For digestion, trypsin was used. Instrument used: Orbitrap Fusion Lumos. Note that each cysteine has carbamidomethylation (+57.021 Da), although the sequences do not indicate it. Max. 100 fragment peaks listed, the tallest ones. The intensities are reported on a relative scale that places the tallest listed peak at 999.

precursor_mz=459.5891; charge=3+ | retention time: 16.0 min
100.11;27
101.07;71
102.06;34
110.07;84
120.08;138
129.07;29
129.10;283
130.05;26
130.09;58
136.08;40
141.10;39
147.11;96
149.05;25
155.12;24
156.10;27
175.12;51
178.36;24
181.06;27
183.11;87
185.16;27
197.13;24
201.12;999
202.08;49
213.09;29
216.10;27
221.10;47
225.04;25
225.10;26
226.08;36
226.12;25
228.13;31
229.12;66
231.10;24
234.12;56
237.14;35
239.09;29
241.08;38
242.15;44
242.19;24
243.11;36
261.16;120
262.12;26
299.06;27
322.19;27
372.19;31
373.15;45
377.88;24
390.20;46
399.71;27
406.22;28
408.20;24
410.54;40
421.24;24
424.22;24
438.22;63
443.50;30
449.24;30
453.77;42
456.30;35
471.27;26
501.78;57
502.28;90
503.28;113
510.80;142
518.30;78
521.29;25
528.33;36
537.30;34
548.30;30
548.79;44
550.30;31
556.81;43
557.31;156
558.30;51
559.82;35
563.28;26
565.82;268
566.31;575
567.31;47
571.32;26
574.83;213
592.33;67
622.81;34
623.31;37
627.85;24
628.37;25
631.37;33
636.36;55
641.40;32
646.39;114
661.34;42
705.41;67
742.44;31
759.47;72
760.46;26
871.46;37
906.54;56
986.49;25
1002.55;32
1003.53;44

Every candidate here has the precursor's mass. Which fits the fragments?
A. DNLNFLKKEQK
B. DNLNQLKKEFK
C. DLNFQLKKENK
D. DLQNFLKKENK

Answer: D
Ion matches (b and y): 2 for A, 2 for B, 9 for C and 12 for D.

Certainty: confident, 99%
What each peak is: 101.07 Q immonium, 102.06 E immonium, 120.08 F immonium, 129.10 y1-H2O, 130.09 y1-NH3, 147.11 y1, 201.12 a2, 229.12 b2, 234.12 internal NF-CO, 242.15 internal LQ, 242.19 internal LK, 243.11 internal QN, 261.16 y2, 262.12 internal NF, 372.19 y3-H2O, 390.20 y3, 421.24 y10³⁺, 453.77 y7²⁺, 502.28 y8-NH3²⁺, 510.80 y8²⁺, 518.30 y4, 550.30 b9-NH3²⁺, 565.82 y9-H2O²⁺, 566.31 y9-NH3²⁺, 574.83 y9²⁺, 631.37 y10²⁺, 646.39 y5, 742.44 y6-NH3, 759.47 y6, 906.54 y7